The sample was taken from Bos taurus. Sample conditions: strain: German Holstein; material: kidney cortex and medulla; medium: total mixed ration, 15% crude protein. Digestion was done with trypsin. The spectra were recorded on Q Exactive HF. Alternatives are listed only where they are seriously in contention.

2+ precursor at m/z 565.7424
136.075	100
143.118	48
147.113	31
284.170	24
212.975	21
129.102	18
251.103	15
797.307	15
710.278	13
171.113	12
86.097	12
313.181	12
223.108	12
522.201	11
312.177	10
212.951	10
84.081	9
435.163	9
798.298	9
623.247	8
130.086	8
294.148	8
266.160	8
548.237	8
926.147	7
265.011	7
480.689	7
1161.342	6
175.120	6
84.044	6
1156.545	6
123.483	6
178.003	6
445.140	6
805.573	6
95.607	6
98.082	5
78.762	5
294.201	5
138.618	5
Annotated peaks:
147.113	y1
284.170	y2
435.163	y3
522.201	y4
623.247	y5
710.278	y6
797.307	y7
480.689	y8++
171.113	b2
129.102	y1-H2O
130.086	y1-NH3
266.160	y2-H2O
143.118	a2
223.108	int. YS-CO
251.103	int. YS
84.081	imm K-NH3
86.097	imm L/I
136.075	imm Y
Call: GIYSSTSC[Trioxidation]HK, probability 90%
Mods: trioxidation on C8 | Elemental formula: C45H71N13O19S | Precursor error: -0.7 ppm | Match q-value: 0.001 | Precursor neutral mass: 1129.470 Da